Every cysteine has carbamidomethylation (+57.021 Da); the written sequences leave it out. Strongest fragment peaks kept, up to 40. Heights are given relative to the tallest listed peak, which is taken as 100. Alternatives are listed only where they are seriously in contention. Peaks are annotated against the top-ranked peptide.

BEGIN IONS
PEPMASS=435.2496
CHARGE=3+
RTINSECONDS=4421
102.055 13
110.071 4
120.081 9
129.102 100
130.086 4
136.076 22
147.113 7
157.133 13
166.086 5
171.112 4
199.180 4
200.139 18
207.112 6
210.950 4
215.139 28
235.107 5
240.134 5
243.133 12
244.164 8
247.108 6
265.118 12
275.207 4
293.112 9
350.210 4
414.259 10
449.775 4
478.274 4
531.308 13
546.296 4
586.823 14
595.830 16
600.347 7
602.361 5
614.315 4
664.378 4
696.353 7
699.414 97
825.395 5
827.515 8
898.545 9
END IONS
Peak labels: 602.361 = y5; 699.414 = y6; 350.210 = y6++; 827.515 = y7; 414.259 = y7++; 898.545 = y8; 449.775 = y8++; 531.308 = y9++; 595.830 = y10++; 243.133 = b2; 586.823 = y10-H2O++; 215.139 = a2; 200.139 = internal-AK; 207.112 = internal-YA-CO; 235.107 = internal-YA; 265.118 = internal-EY-CO; 293.112 = internal-EY; 102.055 = immonium E; 136.076 = immonium Y
Top candidate: IEYAKPTRLNV - almost certain, 99%
Mods: none | Formula: C59H98N16O17 | Explained intensity: 59% | Bond coverage: 6 of 10 | Source protein: Heterogeneous nuclear ribonucleoprotein L (HNRNPL, P14866) | Protein positions: 265-275 | Residues the ladder does not order: T7-V11

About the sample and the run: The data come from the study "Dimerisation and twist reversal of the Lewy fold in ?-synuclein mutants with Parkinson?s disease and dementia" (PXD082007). Sample from Homo sapiens. Recorded for this sample: material: brain; extract: sarkosyl-insoluble fraction; method: label-free LC-MS/MS, Q Exactive Plus. Protein digestion was performed with trypsin. Fragmentation method: HCD.